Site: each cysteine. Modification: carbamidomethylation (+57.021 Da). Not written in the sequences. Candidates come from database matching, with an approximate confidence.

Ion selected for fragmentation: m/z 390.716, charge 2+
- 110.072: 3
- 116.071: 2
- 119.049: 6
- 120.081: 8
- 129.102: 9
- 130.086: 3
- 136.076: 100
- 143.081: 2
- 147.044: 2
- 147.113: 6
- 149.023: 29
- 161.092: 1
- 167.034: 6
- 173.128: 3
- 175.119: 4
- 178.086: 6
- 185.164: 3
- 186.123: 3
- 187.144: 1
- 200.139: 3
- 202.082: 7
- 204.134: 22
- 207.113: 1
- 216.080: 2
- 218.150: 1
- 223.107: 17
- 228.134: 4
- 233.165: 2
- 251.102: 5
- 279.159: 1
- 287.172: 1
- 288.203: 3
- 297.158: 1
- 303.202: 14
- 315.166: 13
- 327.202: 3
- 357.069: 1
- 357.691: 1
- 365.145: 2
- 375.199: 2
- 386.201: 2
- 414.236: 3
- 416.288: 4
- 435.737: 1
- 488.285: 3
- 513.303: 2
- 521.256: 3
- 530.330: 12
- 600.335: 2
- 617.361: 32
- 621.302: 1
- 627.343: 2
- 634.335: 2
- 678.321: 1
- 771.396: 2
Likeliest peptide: YSNLVGK
How sure: 0.99
Modifications: none
Theoretical neutral mass: 779.4178 Da
Backbone bonds with an ion: 6 of 6
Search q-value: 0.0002
Precursor neutral mass: 779.417 Da
Stretches of unproven order: none
Peaks accounted for: 147.113 is y1; 204.134 is y2; 303.202 is y3; 416.288 is y4; 530.330 is y5; 617.361 is y6; 251.102 is b2; 365.145 is b3; 129.102 is y1-H2O; 130.086 is y1-NH3; 186.123 is y2-H2O; 513.303 is y5-NH3; 600.335 is y6-NH3; 223.107 is a2; 200.139 is internal NL-CO; 202.082 is internal SN; 228.134 is internal NL; 297.158 is internal SNL-H2O; 315.166 is internal SNL; 327.202 is internal NLV; 414.236 is internal SNLV; 136.076 is imm(Y)

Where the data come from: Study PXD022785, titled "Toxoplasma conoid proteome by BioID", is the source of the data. The sample was obtained from Toxoplasma gondii RH. The sample: strain: RH Δku80 TATi; material: tachyzoites; treatment: biotin; dose: 150 µM; time: 24 h; medium: ED1 medium in human foreskin fibroblasts; extract: streptavidin pulldown. The proteins underwent trypsin digestion. Mass spectrometer: Q Exactive.